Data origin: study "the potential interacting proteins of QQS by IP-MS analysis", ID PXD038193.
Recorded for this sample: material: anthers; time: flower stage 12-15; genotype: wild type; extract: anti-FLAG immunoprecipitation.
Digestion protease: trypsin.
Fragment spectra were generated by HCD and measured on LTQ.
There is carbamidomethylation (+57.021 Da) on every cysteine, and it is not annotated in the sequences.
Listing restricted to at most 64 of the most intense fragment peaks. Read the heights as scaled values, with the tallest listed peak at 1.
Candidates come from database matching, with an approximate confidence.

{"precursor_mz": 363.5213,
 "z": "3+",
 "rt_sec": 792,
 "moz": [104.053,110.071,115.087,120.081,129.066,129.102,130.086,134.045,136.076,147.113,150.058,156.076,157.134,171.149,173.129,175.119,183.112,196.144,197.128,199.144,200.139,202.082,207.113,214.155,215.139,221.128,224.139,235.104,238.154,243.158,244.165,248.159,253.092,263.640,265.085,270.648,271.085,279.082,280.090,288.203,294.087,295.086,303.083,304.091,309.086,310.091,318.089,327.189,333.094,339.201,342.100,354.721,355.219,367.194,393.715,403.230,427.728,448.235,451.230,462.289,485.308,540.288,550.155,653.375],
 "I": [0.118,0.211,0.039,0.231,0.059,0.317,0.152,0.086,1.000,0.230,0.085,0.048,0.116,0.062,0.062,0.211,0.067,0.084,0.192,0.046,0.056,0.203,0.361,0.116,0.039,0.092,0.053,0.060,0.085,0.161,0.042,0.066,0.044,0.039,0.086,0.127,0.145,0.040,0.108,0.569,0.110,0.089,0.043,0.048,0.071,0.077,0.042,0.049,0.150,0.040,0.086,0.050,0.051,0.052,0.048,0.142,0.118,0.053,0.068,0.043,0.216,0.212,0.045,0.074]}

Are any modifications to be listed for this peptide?
The answer is no.

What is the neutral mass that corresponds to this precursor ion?
The expression (m/z − 1.00728) × 3 evaluates to 1087.542 Da.

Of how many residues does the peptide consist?
9 residues.

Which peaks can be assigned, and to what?
175.12 = y1, 288.20 = y2, 403.23 = y3, 540.29 = y4, 270.65 = y4²⁺, 653.38 = y5, 327.19 = y5²⁺, 427.73 = y7²⁺, 235.10 = b2, 207.11 = a2, 110.07 = immonium H, 136.08 = immonium Y

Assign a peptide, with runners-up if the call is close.
1. AYSNIHDLR, probability 99%

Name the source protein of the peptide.
Proton pump-interactor 1 (PPI1, O23144), residues 296 to 304; it is shared, with other genes numbering 4.

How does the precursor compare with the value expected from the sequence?
Referenced to the computed m/z of 363.5210, the error is +0.9 ppm.

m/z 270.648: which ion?
m/z 270.648 is labelled y4²⁺, which refers to the last 4 residues (HDLR), charge 2+.